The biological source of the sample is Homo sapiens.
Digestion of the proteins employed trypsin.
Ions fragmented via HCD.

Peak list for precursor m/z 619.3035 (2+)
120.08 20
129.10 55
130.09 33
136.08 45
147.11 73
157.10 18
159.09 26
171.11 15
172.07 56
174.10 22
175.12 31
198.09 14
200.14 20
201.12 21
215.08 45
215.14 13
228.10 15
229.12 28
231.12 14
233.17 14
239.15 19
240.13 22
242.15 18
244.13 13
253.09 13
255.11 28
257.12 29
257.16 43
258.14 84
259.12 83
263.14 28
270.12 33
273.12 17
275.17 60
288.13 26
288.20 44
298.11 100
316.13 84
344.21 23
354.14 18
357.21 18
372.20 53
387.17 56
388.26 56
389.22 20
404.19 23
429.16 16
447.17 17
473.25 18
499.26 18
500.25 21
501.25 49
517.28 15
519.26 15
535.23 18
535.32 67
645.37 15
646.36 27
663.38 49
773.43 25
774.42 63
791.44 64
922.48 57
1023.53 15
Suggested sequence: (+43.01)-GNTMQQFLQK
Certainty: 99%
Molecular formula: C52H84N16O17S; Monoisotopic mass: 1236.5921 Da; Intensity explained: 55%; Bond coverage: 8 of 9; From protein: Protein FAM50A (FAM50A, Q14320); Precursor neutral mass: 1236.592 Da; Order not shown by the fragments: G1-N2
Peaks accounted for: 298.11: b3-H2O; 316.13: b3; 258.14: y2-NH3; 147.11: y1; 535.32: y4; 791.44: y6; 774.42: y6-NH3; 275.17: y2; 922.48: y7; 388.26: y3; 129.10: y1-H2O; 663.38: y5; 215.08: b2; 257.16: y2-H2O; 130.09: y1-NH3; 257.12: int QQ; 646.36: y5-NH3; 288.13: a3; 404.19: int QQF; 389.22: int QFL; 120.08: imm(F); 242.15: int LQ; 535.23: int MQQF; 447.17: b4; 429.16: b4-H2O; 517.28: int QQFL; 1023.53: y8